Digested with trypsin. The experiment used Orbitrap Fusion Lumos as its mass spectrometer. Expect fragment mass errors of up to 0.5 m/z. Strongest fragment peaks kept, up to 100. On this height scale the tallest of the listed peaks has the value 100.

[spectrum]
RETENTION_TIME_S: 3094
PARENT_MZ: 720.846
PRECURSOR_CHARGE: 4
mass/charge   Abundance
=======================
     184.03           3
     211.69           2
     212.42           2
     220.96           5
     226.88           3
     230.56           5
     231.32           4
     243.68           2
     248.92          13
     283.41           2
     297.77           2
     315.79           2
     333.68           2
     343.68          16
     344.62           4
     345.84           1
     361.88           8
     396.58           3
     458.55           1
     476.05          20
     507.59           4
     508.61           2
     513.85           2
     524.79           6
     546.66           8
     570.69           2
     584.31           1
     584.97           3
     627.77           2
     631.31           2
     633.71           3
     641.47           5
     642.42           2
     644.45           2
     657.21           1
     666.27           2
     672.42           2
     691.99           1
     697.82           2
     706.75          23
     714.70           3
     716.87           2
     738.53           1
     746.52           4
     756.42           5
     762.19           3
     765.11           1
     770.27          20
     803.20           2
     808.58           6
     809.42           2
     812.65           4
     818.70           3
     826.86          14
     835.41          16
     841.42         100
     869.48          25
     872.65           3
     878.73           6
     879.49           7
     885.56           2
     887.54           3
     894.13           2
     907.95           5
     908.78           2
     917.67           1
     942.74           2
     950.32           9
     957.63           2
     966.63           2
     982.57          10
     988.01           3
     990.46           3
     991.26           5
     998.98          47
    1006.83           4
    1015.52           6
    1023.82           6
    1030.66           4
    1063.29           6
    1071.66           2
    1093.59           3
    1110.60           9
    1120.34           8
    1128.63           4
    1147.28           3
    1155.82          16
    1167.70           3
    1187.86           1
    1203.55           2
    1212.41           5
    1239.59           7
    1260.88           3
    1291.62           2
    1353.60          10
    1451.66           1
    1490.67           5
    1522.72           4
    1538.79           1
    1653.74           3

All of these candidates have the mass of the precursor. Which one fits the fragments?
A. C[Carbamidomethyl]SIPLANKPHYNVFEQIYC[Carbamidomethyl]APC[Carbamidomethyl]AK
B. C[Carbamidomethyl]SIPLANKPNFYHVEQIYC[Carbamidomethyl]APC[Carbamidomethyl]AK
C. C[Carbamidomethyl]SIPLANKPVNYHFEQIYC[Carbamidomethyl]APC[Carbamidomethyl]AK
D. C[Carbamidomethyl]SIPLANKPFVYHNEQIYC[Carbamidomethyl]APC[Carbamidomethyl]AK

Select D (C[Carbamidomethyl]SIPLANKPFVYHNEQIYC[Carbamidomethyl]APC[Carbamidomethyl]AK). Counting the matched b and y ions gives 29 for A, 29 for B, 30 for C and 34 for D.

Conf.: confident, 99%
Matched peaks: 706.75 y6; 869.48 y7; 982.57 y8; 1110.60 y9; 1239.59 y10; 1353.60 y11; 1490.67 y12; 1653.74 y13; 998.98 y16^2; 1063.29 y17^2; 1120.34 y18^2; 1155.82 y19^2; 1212.41 y20^2; 1260.88 y21^2; 756.42 b7; 1128.63 b10; 950.32 b16^2; 1006.83 b17^2; 1093.59 y9-NH3; 835.41 b21^3 or y21-NH3^3